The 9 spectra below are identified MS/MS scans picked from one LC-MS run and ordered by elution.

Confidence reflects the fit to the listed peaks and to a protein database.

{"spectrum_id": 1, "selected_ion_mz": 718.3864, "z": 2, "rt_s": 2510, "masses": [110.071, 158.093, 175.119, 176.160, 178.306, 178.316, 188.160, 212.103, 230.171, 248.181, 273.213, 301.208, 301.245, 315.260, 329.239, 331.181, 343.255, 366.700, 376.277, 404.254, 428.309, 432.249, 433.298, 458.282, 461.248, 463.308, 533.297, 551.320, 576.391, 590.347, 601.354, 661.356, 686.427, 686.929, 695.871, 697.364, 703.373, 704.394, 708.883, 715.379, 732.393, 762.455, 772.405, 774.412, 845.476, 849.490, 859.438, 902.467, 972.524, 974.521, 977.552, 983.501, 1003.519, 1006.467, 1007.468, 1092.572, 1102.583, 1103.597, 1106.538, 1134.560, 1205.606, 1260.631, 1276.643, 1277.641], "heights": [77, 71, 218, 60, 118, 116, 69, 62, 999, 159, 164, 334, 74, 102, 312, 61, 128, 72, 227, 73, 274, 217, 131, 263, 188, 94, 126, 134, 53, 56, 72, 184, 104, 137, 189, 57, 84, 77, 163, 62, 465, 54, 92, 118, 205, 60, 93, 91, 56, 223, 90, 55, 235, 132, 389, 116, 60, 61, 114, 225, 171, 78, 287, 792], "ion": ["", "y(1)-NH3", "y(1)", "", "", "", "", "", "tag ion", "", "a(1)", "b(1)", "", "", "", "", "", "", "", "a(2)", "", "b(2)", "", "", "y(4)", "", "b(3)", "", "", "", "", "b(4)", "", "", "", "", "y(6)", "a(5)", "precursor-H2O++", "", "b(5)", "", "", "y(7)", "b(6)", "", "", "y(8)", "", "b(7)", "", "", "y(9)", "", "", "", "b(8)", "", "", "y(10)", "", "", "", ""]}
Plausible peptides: {"(tmt)-AMTQALEQTGR picked at isotope +1": 0.99}

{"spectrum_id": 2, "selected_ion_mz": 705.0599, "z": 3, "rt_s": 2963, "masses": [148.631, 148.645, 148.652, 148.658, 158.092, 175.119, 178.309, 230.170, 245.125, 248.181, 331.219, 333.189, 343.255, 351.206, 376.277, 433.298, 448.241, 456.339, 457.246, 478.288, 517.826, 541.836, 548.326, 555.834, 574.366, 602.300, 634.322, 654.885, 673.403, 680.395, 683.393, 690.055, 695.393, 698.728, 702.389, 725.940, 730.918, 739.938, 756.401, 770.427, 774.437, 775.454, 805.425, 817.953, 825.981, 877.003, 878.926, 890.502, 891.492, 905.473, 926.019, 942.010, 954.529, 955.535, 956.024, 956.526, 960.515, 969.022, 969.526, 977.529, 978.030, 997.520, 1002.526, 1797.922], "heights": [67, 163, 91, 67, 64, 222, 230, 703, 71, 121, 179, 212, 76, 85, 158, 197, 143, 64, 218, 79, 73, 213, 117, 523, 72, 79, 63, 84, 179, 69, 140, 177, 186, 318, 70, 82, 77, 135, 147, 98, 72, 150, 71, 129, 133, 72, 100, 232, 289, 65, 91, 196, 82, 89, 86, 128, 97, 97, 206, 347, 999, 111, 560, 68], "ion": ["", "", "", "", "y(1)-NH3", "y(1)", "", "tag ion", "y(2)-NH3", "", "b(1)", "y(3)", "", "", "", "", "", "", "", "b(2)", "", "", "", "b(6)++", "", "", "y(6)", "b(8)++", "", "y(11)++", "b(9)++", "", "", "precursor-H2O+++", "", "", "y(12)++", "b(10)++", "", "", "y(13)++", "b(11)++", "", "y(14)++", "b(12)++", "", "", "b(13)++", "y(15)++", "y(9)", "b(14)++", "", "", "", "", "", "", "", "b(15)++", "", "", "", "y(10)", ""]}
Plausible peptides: {"(tmt)-TFSSTK(tmt)PTGLATEASR picked at isotope +1": 0.90}

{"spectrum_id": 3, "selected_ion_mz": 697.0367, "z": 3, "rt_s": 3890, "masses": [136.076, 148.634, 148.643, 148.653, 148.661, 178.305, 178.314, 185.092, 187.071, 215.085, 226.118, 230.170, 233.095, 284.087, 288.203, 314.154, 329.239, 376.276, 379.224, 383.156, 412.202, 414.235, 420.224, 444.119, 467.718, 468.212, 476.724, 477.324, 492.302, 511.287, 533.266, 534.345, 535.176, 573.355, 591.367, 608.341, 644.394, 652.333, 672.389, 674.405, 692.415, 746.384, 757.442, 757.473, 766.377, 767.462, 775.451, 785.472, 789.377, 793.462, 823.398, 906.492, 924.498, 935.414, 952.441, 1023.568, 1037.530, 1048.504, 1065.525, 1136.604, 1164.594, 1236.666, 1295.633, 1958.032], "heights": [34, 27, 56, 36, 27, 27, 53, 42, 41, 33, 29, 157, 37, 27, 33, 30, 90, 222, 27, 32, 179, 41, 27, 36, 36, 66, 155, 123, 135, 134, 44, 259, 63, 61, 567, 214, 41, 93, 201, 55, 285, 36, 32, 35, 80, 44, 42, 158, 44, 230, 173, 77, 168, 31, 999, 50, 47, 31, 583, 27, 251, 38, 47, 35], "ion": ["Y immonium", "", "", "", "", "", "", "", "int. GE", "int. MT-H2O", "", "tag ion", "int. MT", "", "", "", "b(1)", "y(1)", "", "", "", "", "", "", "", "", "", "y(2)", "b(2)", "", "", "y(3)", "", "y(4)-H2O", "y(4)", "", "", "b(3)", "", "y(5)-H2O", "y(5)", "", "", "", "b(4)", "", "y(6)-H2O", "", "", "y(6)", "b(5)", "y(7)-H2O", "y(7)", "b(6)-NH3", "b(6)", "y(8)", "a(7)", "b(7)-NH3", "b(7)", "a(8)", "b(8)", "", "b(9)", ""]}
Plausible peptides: {"(tmt)-VYC(cam)NGELVMTTGGTK(tmt) picked at isotope +1": 0.99}

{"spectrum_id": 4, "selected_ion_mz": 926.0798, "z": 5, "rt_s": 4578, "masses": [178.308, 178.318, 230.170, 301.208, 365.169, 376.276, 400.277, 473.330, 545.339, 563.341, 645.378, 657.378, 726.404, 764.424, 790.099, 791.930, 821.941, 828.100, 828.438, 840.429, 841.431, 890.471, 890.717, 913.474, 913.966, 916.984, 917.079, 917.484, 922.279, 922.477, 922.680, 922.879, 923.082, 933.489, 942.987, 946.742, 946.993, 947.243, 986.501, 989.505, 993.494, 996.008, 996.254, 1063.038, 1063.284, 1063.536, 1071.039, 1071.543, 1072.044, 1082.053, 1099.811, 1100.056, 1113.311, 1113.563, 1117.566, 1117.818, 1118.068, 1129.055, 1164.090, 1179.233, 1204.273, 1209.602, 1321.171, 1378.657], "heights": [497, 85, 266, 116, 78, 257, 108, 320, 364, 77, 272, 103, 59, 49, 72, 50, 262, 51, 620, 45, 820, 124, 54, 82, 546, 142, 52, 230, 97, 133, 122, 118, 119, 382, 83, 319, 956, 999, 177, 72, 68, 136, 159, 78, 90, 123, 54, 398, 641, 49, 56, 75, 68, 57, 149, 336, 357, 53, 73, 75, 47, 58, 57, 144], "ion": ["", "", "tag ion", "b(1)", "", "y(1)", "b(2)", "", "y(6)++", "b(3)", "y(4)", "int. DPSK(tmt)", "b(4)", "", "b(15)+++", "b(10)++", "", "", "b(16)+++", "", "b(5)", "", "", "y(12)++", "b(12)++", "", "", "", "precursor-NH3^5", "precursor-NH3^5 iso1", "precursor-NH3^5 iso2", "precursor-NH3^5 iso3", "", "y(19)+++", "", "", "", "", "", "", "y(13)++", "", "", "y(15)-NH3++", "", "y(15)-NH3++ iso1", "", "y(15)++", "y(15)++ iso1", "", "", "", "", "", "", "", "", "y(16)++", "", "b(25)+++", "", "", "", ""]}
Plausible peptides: {"(tmt)-AVYYDPETGK(tmt)EDPSK(tmt)N(deam)GVC(cam)SNFLC(cam)DSK(tmt)PGDK(tmt) picked at isotope +2": 0.90}

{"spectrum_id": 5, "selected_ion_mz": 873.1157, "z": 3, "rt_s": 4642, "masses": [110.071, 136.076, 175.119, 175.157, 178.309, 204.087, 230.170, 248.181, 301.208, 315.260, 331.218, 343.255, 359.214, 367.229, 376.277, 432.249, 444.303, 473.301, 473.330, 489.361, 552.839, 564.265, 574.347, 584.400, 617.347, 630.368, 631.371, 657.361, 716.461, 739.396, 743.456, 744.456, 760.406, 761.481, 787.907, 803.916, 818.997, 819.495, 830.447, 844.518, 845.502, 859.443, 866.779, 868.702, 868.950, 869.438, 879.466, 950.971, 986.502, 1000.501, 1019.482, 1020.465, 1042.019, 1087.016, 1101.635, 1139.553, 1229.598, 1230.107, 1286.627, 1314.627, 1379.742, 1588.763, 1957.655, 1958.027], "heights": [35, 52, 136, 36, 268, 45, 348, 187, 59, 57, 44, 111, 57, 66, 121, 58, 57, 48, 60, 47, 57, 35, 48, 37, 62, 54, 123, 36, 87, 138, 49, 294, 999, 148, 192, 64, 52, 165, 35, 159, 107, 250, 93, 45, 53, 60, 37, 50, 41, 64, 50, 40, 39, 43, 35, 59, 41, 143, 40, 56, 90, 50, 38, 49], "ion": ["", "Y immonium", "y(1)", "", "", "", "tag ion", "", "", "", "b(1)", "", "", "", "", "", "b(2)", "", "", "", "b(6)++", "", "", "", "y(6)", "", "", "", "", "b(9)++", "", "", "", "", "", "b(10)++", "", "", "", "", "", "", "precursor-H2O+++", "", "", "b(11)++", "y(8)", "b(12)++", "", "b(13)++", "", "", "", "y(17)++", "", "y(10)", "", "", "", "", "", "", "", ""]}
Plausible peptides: {"(tmt)-TISTK(tmt)DEEDEMYVLSAGNR picked at isotope +1": 0.99}

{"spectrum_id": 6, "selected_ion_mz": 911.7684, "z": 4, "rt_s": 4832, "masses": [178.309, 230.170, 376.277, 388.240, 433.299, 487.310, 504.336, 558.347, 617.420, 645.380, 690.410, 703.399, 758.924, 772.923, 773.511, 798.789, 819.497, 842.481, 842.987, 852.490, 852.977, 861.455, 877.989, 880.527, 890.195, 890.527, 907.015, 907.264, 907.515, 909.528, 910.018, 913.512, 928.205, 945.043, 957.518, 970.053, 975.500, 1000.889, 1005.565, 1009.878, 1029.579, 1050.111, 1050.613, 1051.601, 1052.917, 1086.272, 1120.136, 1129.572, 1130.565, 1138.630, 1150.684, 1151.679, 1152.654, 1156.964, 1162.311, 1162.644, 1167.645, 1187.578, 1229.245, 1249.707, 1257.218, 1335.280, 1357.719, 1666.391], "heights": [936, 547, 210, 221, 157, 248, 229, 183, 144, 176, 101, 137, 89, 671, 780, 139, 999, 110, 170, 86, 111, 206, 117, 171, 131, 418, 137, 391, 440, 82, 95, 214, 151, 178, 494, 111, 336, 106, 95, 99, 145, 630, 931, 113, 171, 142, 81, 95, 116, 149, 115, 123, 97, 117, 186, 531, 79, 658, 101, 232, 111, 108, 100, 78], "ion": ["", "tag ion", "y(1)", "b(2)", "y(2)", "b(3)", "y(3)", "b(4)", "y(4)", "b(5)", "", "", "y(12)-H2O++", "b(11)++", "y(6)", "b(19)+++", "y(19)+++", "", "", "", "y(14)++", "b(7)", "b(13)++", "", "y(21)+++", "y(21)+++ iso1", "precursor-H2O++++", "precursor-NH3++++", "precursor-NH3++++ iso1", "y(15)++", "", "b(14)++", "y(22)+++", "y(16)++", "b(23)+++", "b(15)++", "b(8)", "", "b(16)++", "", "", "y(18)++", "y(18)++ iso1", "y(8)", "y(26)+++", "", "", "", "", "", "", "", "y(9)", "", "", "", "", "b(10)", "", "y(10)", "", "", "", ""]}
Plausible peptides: {"(tmt)-SAVASSENPDK(tmt)PIALAVERPTYDGVIAGK(tmt) picked at isotope +1": 0.99}

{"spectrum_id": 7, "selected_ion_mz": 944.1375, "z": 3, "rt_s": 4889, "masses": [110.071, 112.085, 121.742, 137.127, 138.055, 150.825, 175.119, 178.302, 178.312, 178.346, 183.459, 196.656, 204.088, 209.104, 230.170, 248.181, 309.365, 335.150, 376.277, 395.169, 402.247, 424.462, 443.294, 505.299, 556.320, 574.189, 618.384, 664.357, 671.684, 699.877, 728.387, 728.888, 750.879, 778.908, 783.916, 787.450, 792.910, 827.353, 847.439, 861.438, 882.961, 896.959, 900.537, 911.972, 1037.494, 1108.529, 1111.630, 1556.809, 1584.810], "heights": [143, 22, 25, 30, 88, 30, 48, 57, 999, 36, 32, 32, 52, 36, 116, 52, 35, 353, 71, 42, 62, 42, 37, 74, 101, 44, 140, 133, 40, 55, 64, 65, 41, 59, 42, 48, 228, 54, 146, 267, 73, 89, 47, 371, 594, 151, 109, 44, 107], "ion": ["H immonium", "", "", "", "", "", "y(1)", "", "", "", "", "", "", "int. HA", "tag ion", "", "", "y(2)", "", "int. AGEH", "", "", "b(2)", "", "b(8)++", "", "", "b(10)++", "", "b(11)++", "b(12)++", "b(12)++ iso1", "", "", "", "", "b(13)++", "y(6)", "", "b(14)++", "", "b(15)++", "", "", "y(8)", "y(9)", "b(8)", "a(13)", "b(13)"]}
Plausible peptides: {"(tmt)-GRPLTLEDSEAGEHAPLMVFDC(cam)R picked at isotope +1": 0.99}

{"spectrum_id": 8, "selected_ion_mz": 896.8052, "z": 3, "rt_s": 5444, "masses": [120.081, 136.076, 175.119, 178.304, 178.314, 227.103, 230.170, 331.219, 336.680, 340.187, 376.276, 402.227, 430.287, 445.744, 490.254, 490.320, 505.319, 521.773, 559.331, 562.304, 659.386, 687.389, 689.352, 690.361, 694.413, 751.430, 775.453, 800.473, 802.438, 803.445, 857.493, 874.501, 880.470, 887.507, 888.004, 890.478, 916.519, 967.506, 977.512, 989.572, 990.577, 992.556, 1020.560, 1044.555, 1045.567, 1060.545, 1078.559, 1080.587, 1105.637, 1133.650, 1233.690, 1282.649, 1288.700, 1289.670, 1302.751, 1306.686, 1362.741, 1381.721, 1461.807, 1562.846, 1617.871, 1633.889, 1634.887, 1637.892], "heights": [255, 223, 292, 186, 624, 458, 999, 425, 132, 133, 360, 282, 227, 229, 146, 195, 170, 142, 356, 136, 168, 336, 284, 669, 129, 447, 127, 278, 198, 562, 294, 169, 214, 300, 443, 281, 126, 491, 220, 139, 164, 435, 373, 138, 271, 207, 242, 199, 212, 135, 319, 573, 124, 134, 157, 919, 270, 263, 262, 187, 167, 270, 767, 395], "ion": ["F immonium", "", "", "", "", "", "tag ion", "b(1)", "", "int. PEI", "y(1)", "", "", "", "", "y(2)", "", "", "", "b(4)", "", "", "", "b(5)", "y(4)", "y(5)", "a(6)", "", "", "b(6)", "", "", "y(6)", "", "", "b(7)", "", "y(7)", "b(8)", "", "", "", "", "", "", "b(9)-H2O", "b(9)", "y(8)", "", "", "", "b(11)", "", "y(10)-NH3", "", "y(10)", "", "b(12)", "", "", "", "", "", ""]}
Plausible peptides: {"(tmt)-TSGSQLSSTFGVPEISEGGFNK(tmt) picked at isotope +1": 0.99}

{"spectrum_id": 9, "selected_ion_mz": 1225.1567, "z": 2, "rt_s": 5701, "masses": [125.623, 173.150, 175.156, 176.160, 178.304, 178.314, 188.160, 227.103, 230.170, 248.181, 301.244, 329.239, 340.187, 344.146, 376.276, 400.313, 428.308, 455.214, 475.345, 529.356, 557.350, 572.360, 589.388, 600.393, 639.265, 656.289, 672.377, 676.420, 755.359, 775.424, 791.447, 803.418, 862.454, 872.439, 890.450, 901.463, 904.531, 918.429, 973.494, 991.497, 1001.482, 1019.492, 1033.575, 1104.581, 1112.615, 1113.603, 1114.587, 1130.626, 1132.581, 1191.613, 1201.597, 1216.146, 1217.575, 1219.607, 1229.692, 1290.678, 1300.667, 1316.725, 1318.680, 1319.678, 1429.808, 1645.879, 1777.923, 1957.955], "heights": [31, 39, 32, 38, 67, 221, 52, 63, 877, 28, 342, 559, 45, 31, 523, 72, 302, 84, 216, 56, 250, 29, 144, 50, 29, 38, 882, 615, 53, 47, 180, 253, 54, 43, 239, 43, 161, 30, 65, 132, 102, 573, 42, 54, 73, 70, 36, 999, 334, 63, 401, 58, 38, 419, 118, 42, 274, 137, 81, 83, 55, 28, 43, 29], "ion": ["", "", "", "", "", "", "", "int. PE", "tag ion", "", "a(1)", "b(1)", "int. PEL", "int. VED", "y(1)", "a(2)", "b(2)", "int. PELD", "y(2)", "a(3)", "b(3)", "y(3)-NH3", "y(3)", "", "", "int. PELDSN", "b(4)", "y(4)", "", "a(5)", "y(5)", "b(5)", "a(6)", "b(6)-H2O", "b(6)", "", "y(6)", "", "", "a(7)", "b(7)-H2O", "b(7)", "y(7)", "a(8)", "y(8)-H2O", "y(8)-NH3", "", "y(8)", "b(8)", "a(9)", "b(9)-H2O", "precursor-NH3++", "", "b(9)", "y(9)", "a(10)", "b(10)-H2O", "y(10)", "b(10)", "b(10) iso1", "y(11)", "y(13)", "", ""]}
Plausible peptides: {"(tmt)-VVEDMSELSVPELDSNVK(tmt) picked at isotope +1": 0.99}

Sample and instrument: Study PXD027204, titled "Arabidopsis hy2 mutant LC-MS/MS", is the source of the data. Sample source (organism): Arabidopsis thaliana. The study asks how the phytochromobilin synthase gene HY2 takes part in the salt stress response of Arabidopsis. Seedlings of wild type (Col-4) and the hy2 mutant were treated with 200 mM NaCl or water (mock) for 5 h. Proteins were compared by TMT6-labelled quantitative proteomics with peptide pre-fractionation. Recorded for this sample: strain: Col-4; material: seedlings; genotype: wild type; medium: half-strength Murashige and Skoog, 1% sucrose, agar; fraction: 5. Protein cleavage by trypsin. Acquisition details: instrument Orbitrap Fusion Lumos, fragmentation HCD.